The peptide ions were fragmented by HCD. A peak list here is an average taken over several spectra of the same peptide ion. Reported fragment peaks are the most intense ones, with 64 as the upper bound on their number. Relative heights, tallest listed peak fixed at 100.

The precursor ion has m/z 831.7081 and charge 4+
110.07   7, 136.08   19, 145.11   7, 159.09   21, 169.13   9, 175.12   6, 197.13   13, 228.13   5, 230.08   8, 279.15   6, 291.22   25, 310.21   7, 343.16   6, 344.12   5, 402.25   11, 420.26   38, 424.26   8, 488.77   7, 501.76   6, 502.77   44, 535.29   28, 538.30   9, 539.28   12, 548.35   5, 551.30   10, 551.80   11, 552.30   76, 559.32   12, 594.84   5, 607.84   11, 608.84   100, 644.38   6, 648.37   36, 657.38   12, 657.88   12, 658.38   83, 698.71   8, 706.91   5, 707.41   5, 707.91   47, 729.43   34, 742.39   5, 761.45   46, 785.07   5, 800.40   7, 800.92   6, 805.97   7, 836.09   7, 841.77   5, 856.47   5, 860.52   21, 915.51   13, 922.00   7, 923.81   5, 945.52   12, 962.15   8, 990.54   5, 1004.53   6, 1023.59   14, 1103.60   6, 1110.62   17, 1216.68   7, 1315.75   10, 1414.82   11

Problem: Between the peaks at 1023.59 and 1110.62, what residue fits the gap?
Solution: The spacing comes out at 87.03. That corresponds to serine (S), residue mass 87.03.

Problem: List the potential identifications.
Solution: (itraq4)-MK(itraq4)PC(cam)AQVLVVPVLNDNFSYVIIDEK(itraq4) - confident, 99%

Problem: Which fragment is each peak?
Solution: 136.08 imm. Y, 145.11 tag ion, 169.13 int VP-28, 197.13 int VP, 228.13 int QV, 230.08 int ND, 291.22 y1, 310.21 int PVL, 343.16 int LND, 344.12 int NDN, 402.25 y2-18, 420.26 y2, 424.26 int PVLN, 502.77 b6^2, 535.29 y3, 539.28 int PVLND, 548.35 b2, 552.30 b7^2, 608.84 b8^2, 648.37 y4, 658.38 b9^2, 707.91 b10^2, 761.45 y5, 805.97 b12^2, 860.52 y6, 1004.53 b6, 1023.59 y7, 1103.60 b7, 1110.62 y8, 1216.68 b8, 1315.75 b9, 1414.82 b10

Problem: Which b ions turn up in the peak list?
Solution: b2, b6, b7, b8, b9, b10 and b12.